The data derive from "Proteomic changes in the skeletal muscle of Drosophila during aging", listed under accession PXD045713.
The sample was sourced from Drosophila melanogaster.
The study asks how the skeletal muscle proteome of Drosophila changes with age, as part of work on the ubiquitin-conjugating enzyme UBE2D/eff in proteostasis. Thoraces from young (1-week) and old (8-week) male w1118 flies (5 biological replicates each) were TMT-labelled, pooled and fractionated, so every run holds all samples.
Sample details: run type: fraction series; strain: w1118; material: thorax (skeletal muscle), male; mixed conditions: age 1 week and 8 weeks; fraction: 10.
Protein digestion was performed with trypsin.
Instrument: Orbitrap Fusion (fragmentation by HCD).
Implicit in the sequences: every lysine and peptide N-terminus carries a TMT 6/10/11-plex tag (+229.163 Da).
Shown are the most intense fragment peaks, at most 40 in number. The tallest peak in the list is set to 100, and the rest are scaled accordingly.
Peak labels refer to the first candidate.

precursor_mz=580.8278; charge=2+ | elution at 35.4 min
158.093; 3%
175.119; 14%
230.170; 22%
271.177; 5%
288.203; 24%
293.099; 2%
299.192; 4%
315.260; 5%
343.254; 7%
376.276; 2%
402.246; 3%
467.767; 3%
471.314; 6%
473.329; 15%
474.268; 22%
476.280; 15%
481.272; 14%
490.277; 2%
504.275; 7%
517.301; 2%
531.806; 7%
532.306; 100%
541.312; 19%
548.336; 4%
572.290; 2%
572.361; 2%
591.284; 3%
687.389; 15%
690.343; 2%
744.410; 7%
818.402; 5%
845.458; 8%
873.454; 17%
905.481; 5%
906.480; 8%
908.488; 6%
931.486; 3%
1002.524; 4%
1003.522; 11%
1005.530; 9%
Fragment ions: 175.119 [y1 +R] | 288.203 [y2 +L] | 474.268 [y4 +GE] | 690.343 [y6 +TD] | 818.402 [y7 +Q] | 343.254 [b1 +L] | 471.314 [b2 +Q] | 572.361 [b3 +T] | 687.389 [b4 +D] | 744.410 [b5 +G] | 873.454 [b6 +E] | 158.093 [y1-NH3] | 271.177 [y2-NH3] | 315.260 [a1] | 845.458 [a6] | 230.170 [whole tag]
First choice: LQTDGELR, 99%
Modified residues: only the fixed ones
Error: +0.9 ppm
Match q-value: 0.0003
From protein: MICOS complex subunit Mic60 (Mitofilin, P91928)
Position in protein: 409-416
Taxon: Drosophila melanogaster
Measured neutral mass: 1159.641 Da
Residues the ladder does not order: none